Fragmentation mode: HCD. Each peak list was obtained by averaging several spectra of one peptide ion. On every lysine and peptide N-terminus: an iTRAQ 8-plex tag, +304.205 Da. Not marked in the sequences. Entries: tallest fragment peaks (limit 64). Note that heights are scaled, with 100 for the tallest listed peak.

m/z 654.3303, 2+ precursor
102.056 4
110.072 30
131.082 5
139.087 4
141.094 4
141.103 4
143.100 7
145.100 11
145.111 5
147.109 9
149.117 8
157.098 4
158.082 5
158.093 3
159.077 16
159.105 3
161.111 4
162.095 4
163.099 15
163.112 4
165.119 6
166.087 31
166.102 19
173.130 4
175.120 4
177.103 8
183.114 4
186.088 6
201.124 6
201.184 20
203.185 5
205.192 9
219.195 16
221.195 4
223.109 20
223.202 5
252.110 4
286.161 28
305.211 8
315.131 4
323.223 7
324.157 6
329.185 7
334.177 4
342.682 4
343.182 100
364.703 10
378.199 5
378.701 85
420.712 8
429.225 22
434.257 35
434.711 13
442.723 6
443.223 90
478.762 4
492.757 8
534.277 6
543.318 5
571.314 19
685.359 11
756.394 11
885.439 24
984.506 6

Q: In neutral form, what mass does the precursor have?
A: That works out to 1306.646 Da: (m/z − 1.00728) × 2.

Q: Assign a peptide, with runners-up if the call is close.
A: EHNAEVTGF - almost certain, 99%

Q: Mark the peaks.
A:
m/z 443.223: b5^2+
m/z 378.701: b4^2+
m/z 434.257: b1
m/z 166.087: y1
m/z 110.072: imm. H
m/z 885.439: b5
m/z 223.109: y2
m/z 571.314: b2
m/z 159.077: internal TG
m/z 434.711: b5-NH3^2+
m/z 685.359: b3
m/z 756.394: b4
m/z 305.211: intact tag
m/z 492.757: b6^2+
m/z 186.088: internal NA
m/z 201.124: internal VT
m/z 984.506: b6
m/z 324.157: y3
m/z 543.318: a2
m/z 131.082: internal TG-CO
m/z 252.110: internal HN
m/z 315.131: internal NAE
m/z 173.130: internal VT-CO
m/z 102.056: imm. E
m/z 183.114: internal VT-H2O
m/z 158.093: internal NA-CO

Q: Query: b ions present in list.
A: b1, b2, b3, b4, b5 and b6.

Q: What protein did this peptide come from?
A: Elongation factor Ts (tsf, P0A6P1), residues 248 to 256.

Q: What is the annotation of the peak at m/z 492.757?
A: Ion b6^2+ is the peak at m/z 492.757: the first 6 residues (EHNAEV), charge 2+.

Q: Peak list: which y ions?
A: y1, y2 and y3.